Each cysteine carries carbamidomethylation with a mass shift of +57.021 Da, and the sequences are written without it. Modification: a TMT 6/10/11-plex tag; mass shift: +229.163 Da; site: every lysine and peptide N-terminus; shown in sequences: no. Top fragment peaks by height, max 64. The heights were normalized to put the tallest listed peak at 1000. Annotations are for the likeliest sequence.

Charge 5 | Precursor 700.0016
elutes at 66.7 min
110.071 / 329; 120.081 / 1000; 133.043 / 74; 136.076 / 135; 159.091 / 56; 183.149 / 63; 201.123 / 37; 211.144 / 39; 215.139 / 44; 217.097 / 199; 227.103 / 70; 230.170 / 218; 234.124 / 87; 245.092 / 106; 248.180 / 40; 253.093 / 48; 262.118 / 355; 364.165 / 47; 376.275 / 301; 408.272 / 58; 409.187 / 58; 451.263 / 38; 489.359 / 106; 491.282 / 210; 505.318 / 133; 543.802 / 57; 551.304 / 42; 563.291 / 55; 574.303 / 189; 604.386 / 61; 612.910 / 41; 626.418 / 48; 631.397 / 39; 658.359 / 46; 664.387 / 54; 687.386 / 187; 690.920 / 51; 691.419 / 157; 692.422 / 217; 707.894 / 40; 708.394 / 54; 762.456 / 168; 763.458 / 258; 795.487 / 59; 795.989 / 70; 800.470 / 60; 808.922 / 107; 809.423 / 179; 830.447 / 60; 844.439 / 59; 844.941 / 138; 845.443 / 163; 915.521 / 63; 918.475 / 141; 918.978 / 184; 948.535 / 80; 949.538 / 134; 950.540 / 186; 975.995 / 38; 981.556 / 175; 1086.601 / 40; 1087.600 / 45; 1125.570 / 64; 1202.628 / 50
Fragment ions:
mz,ion
376.275,y1 +K
489.359,y2 +I
626.418,y3 +H
981.556,y6 +PEE
491.282,y6(2+)
451.263,y10(3+)
574.303,b3 +DTQ
687.386,b4 +L
800.470,b5 +I
915.521,b12(2+)
110.071,imm H
230.170,whole tag
Top candidate: DTQLITVDEKLDITTLTGVPEEHIK
Match probability: 90%
Lower-ranked matches: none
Molecular formula: C147[13C]12H266N33[15N]3O50 | Explained intensity: 25% | Cleavages seen: 9 of 24 | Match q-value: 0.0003 | Protein match: NADH dehydrogenase [ubiquinone] iron-sulfur protein 4, mitochondrial (Ndufs4, Q9CXZ1) | Protein positions: 49-73 | Neutral mass: 3494.972 Da | Residues whose order the peaks leave open: D1-Q3, T6-D12, I13-T15, L16-V19, P20-E22

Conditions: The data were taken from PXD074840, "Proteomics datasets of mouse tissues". Sample source (organism): Mus musculus. The sample: strain: C57BL/6N; sex: male and female mixed in TMT set. Protease used: trypsin. Spectra were acquired by HCD fragmentation; the instrument was Orbitrap Exploris 240.